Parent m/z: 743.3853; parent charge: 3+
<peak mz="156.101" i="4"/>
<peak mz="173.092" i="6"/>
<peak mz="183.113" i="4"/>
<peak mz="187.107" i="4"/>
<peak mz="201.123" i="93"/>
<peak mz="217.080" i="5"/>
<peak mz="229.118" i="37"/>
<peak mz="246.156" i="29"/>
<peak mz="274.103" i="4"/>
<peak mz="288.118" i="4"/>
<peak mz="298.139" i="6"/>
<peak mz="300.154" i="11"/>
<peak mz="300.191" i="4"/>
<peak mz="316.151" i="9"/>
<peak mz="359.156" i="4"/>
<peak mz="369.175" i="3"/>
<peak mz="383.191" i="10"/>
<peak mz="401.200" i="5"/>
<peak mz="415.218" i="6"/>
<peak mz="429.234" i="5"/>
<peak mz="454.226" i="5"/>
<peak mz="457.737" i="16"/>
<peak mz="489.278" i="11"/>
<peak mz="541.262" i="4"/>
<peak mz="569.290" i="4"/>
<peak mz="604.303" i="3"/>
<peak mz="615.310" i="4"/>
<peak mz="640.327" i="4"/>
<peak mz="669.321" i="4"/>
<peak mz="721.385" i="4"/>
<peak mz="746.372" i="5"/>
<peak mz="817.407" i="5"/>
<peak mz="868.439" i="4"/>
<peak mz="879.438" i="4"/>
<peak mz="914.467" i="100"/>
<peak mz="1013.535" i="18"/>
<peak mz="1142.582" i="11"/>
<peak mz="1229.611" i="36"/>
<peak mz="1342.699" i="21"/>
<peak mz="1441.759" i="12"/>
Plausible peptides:
1. DIATADSIVLSEVPAAADKDAR	very strong
Chemical formula: C94H158N26O36 | Precursor error: +0.4 ppm | Neutral mass: 2227.134 Da | Order taken from the database: D1-I2, A5-I8, K19-D20, A21-R22
What each peak is: {"internal AT": 173.09, "a2": 201.12, "internal SE": 217.08, "b2": 229.12, "y2": 246.16, "internal ADS": 274.10, "internal TAD": 288.12, "internal DSI-18": 298.14, "b3": 300.15, "internal SIV": 300.19, "internal DSI": 316.15, "internal DKD": 359.16, "b4-18": 383.19, "b4": 401.20, "internal DSIV": 415.22, "internal VLSE": 429.23, "b5-18": 454.23, "y9^2": 457.74, "y4": 489.28, "y5": 604.30, "y12^2": 615.31, "y14^2": 721.39, "y7": 746.37, "y8": 817.41, "b9-18": 868.44, "y9": 914.47, "y10": 1013.54, "y11": 1142.58, "y12": 1229.61, "y13": 1342.70, "y14": 1441.76}

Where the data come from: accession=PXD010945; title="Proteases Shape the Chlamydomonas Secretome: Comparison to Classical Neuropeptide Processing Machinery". Sample source (organism): Chlamydomonas reinhardtii. Sample conditions: material: soluble secretome of mating gametes; extract: SDS-PAGE gel slice, tryptic digest. Proteolytic enzyme: trypsin. The instrument in this experiment was Orbitrap Fusion.